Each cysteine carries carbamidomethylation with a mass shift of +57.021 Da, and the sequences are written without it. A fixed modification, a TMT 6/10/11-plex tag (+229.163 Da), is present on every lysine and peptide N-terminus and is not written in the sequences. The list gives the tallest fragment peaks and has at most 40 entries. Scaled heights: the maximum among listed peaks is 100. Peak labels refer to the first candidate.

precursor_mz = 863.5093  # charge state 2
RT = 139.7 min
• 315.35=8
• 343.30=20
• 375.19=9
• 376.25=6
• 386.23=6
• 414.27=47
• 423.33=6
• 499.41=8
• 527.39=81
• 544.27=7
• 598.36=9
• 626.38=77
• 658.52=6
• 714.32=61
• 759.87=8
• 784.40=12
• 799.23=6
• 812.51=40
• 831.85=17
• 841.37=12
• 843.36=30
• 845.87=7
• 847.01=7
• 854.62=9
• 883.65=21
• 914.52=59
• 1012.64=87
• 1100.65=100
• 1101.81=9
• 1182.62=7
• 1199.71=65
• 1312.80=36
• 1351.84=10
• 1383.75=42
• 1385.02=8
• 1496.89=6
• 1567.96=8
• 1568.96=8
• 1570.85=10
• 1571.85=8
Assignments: 375.19 y3, 714.32 y6, 843.36 y7, 914.52 y8, 1100.65 y9, 1199.71 y10, 1312.80 y11, 1383.75 y12, 343.30 b1, 414.27 b2, 527.39 b3, 626.38 b4, 812.51 b5, 883.65 b6, 1012.64 b7, 1351.84 b10, 1182.62 y10-NH3, 315.35 a1, 386.23 a2, 499.41 a3, 598.36 a4, 784.40 a5, 854.62 parent-H2O²⁺, 1101.81 y9 M+1
ID: LALVWAEPIETVR
Match confidence: 0.99
Modified residues: only the fixed ones; Bonds covered: 8 of 12; Source protein: Vacuolar protein sorting-associated protein 13 (PAPYR_3397, A0ABQ8UMH0); Precursor neutral mass: 1725.004 Da; Order not shown by the fragments: P8-E10, T11-R13

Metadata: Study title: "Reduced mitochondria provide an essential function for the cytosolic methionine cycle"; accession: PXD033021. The sample was obtained from Paratrimastix pyriformis. Recorded for this sample: material: cells; tmt channels: differential centrifugation subcellular fractions (LOPIT). The protease here was trypsin. Acquired on Orbitrap Fusion with CID. Expect fragment mass errors of up to 0.5 m/z.